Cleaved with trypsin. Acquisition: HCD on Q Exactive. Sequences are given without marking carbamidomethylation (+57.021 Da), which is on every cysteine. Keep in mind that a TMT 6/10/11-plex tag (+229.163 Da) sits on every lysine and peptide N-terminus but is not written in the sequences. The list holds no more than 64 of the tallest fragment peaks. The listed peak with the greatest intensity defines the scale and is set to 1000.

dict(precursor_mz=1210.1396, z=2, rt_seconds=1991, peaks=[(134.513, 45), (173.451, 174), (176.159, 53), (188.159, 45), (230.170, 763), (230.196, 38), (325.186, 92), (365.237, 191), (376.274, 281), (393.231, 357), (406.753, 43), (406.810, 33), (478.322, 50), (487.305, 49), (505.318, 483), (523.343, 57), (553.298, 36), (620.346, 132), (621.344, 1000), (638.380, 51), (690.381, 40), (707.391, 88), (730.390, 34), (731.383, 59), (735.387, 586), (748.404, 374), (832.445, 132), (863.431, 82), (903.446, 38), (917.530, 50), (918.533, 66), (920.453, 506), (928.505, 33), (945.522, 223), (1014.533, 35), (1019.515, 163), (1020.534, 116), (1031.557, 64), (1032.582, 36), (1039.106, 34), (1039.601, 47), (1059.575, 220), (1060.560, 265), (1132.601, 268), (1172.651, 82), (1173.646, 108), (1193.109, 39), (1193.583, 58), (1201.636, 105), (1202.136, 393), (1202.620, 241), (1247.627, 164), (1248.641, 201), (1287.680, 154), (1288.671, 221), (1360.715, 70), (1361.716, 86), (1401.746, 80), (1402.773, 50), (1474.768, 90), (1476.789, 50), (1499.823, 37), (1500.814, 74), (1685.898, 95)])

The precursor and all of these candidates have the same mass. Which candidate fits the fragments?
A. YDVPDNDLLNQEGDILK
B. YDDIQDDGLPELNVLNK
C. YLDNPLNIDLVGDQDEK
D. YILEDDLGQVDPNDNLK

Final answer: C, YLDNPLNIDLVGDQDEK.

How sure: confident
Fragment annotation: 376.274 [y1+], 505.318 [y2+], 620.346 [y3+], 748.404 [y4+], 863.431 [y5+], 920.453 [y6+], 1019.515 [y7+], 1132.601 [y8+], 1247.627 [y9+], 1360.715 [y10+], 1474.768 [y11+], 393.231 [b1+], 621.344 [b3+], 735.387 [b4+], 832.445 [b5+], 945.522 [b6+], 1059.575 [b7+], 1172.651 [b8+], 1287.680 [b9+], 1499.823 [b11+], 487.305 [y2-H2O+], 730.390 [y4-H2O+], 731.383 [y4-NH3+], 928.505 [b6-NH3+], 365.237 [a1+], 478.322 [a2+], 707.391 [a4+], 917.530 [a6+], 1201.636 [parent-NH3++], 325.186 [int NPL], 553.298 [int PLNID], 230.170 [intact tag], 1173.646 [b8+ isotope], 1248.641 [y9+ isotope], 1361.716 [y10+ isotope]